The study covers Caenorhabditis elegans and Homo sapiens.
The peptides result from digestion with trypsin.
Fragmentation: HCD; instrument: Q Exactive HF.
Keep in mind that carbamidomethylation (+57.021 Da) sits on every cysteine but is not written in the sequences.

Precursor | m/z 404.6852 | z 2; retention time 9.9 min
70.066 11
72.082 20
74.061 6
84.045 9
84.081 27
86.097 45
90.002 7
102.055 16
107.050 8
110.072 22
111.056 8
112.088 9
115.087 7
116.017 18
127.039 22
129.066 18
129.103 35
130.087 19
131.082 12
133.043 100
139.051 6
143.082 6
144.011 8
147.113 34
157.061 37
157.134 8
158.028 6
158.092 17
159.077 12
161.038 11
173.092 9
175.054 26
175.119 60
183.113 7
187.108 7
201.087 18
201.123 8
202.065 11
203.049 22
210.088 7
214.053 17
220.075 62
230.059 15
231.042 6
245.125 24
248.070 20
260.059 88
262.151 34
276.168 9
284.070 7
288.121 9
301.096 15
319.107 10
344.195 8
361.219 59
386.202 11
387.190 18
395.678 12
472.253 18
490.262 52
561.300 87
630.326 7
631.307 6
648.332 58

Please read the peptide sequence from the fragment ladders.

The precursor is at m/z 404.6852, its charge is 2+, and its neutral mass is 807.356 Da.

y ladder, read from the C-terminal end, beginning with water plus a proton (19.018):
y1 175.119: +156.101 = R
y2 262.151: +87.032 = S
y3 361.219: +99.068 = V
y4 490.262: +129.043 = E
y5 561.300: +71.038 = A
y6 648.332: +87.032 = S
What remains between the final y ion and the whole peptide (MH+)? 160.03 = C(+57.02)

b ions in order from the N-terminus, measured from a proton (1.007):
b2 248.070: +247.063 = possibly C(+57.02) + S (order not shown)
b3 319.107: +71.037 = A

We match the spectrum to CSAEVSR, calculated mass 807.355 Da.

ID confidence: 99%
Ions assigned:
mz,ion
175.119,y1
262.151,y2
361.219,y3
490.262,y4
561.300,y5
648.332,y6
248.070,b2
319.107,b3
158.092,y1-NH3
245.125,y2-NH3
344.195,y3-NH3
472.253,y4-H2O
630.326,y6-H2O
631.307,y6-NH3
230.059,b2-H2O
301.096,b3-H2O
133.043,a1
220.075,a2
395.678,p-H2O^2
131.082,SA-CO internal
159.077,SA internal
173.092,AE-CO internal
187.108,VS internal
201.087,AE internal
288.121,SAE internal
387.190,SAEV internal
72.082,imm. V
84.045,imm. E-H2O
102.055,imm. E
112.088,imm. R-NH3